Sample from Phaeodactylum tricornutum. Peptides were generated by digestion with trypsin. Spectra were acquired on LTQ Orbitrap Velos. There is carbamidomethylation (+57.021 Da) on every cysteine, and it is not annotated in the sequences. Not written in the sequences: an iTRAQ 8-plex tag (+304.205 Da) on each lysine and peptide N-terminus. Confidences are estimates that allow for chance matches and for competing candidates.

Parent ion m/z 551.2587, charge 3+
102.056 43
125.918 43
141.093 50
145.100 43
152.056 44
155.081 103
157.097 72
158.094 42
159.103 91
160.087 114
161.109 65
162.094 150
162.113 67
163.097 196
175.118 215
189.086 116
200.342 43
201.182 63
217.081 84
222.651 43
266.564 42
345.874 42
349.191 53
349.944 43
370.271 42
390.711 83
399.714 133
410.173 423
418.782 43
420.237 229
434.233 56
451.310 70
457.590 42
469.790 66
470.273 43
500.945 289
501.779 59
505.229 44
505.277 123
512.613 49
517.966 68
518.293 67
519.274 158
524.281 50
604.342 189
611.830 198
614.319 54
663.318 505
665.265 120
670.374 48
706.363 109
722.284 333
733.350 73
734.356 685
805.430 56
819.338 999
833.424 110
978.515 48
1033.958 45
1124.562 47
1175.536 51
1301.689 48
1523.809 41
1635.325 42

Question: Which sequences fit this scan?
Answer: DGGEAVPGCSGGER
How sure: firm

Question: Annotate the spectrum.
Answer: PG internal (155.08), y1-NH3 (158.09), y1 (175.12), y8^2 (410.17), b1 (420.24), y5 (505.23), b4 (663.32), y6 (665.27), a5 (706.36), y7 (722.28), b5 (734.36), a6 (805.43), y8 (819.34), b6 (833.42)

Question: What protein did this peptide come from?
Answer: Uncharacterized protein (PTTT1_LOCUS54990, A0A8J9SJN5), residues 46 to 59; it is shared, with other genes numbering 1.